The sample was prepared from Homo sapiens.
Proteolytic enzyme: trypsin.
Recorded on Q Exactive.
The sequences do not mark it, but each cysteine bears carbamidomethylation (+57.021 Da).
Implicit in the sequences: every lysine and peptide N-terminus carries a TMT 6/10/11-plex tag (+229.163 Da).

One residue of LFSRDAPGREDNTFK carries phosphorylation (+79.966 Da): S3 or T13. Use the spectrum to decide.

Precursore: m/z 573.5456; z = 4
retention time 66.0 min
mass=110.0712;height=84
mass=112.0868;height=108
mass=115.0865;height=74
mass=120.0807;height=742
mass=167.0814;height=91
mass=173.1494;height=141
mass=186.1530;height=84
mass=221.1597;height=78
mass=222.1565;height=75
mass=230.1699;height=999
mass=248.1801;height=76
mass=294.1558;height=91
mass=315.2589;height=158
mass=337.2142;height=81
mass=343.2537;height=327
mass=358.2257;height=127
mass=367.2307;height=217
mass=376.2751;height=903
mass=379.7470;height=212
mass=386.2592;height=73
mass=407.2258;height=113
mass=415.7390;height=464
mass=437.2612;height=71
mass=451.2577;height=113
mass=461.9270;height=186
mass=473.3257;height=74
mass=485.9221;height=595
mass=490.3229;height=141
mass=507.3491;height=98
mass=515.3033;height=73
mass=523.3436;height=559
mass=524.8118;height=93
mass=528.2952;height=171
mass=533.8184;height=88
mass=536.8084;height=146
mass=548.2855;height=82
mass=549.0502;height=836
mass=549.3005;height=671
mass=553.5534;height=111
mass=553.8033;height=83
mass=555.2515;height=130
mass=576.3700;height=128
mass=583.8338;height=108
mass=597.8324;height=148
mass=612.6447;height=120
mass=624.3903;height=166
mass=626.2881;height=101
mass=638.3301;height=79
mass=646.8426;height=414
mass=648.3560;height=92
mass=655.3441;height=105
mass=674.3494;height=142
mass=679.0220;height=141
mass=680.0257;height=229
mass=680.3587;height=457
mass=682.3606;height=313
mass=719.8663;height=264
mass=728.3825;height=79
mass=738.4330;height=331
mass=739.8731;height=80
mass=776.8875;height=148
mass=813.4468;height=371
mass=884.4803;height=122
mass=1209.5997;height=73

Site assignment: S3 (LFS[Phospho]RDAPGREDNTFK). y(9)++ at 646.8426, y(10)++ at 682.3606 and y(4) at 738.4330 will fit S3 but will not fit T13.

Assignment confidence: 99%
Labelled peaks: y(1) 376.2751; y(2) 523.3436; y(3) 624.3903; y(4) 738.4330; y(9)++ 646.8426; y(10)++ 682.3606; y(11)++ 739.8731; b(1) 343.2537; b(2) 490.3229; y(9)-NH3++ 638.3301; b(4)-H3PO4++ 358.2257; b(5)-H3PO4++ 415.7390; b(6)-H3PO4++ 451.2577; b(8)-H3PO4++ 528.2952; b(11)-H3PO4++ 728.3825; a(1) 315.2589; p-H3PO4++++ 549.0502; PGRED internal 555.2515; Imm-R-NH3 112.0868; Imm-F 120.0807; tag ion 230.1699; p-H3PO4++++ isotope 549.3005